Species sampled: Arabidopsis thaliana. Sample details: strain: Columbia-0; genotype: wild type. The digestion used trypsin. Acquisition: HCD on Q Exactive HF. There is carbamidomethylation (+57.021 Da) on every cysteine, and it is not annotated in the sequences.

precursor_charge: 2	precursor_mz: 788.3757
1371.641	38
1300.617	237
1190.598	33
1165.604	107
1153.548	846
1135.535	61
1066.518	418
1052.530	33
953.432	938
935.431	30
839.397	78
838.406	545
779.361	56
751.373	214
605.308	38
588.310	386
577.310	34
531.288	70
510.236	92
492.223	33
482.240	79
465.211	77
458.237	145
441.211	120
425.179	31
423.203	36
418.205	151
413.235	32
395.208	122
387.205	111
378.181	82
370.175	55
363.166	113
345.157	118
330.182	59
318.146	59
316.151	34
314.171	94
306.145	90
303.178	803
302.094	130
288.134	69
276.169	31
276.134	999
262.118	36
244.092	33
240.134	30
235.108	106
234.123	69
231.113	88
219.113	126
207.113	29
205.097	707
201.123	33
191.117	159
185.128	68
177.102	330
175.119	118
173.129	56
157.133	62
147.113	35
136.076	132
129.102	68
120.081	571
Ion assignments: 175.119 y1 +R, 303.178 y2 +Q, 418.205 y3 +D, 531.288 y4 +L, 588.310 y5 +G, 751.373 y6 +Y, 838.406 y7 +S, 953.432 y8 +D, 1066.518 y9 +I, 1153.548 y10 +S, 1300.617 y11 +F, 205.097 b2 +GF, 276.134 b3 +A, 423.203 b4 +F, 510.236 b5 +S, 1135.535 y10-H2O, 492.223 b5-H2O, 605.308 b6-H2O, 177.102 a2, 395.208 a4, 482.240 a5, 173.129 int(SI-CO), 191.117 int(FA-CO), 201.123 int(SI), 207.113 int(FS-CO), 219.113 int(FA), 235.108 int(FS), 244.092 int(DQ), 288.134 int(AFS-H2O), 306.145 int(AFS), 316.151 int(SID), 120.081 imm(F), 136.076 imm(Y)
Interpretation: GFAFSIDSYGLDQR
Conf.: 99%
Modified residues: none
Elemental formula: C71H102N18O23
Precursor mass error: +0.2 ppm
Bonds covered: 12 of 13
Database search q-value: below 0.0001
Residues the ladder does not order: G1-F2